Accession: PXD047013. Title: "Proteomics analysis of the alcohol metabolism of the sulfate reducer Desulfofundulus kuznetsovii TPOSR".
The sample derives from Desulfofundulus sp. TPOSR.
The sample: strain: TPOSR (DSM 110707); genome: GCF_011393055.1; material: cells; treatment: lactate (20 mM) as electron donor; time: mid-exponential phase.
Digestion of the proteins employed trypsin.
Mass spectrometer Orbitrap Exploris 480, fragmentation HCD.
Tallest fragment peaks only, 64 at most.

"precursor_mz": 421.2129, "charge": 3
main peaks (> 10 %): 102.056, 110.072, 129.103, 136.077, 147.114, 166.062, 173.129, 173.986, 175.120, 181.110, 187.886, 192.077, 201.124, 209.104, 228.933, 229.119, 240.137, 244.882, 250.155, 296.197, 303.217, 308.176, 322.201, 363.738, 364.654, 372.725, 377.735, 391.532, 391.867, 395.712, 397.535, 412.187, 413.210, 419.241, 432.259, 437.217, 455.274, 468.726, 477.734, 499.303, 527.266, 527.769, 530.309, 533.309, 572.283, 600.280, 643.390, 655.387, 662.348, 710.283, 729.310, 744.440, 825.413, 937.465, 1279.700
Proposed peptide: AHVEYETEKR
Est. probability: 99%
Chemical formula: C54H84N16O19; Calculated monoisotopic mass: 1260.6099 Da; Cleavages seen: 9 of 9; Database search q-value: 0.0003; Protein match: Elongation factor Tu (tuf, A0A1M6M036); Neutral mass: 1260.617 Da; Residues whose order the peaks leave open: none
What each peak is:
imm(E) 102.06
imm(H) 110.07
imm(Y) 136.08
y1 175.12
a2 181.11
b2 209.10
y2 303.22
b3 308.18
y9^3 397.54
y6^2 413.21
y3 432.26
b4 437.22
y7-H2O^2 468.73
y7^2 477.73
y8^2 527.27
y4 533.31
a5 572.28
b5 600.28
y5 662.35
b6 729.31
y6 825.41